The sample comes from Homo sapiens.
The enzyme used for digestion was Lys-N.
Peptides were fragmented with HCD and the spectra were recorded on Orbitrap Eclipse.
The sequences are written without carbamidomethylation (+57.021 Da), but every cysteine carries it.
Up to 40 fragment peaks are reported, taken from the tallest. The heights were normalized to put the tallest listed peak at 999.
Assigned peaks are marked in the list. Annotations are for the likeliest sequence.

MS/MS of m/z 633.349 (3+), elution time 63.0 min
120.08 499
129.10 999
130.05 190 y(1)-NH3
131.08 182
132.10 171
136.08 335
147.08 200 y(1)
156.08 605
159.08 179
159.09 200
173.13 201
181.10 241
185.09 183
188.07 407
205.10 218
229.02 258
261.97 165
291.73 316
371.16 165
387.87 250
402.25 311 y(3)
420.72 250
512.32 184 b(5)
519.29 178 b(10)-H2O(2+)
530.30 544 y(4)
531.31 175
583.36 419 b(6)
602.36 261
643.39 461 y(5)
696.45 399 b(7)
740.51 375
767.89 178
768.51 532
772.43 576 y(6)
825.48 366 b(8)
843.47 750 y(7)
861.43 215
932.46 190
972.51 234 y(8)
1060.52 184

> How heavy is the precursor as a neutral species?
Result 1897.025 Da; calc: (m/z − 1.00728) × 3.

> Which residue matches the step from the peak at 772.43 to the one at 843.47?
A gap of 71.04 fits alanine (A), residue mass 71.04.

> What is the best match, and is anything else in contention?
KAQALAIETEAELQRVQ, very strong, 99%

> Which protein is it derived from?
Major vault protein (MVP, Q14764), residues 747 to 763.

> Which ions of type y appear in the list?
y1, y3, y4, y5, y6, y7 and y8.

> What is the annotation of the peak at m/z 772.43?
Peak m/z 772.43 -> y(6): the last 6 residues (ELQRVQ), charge 1+.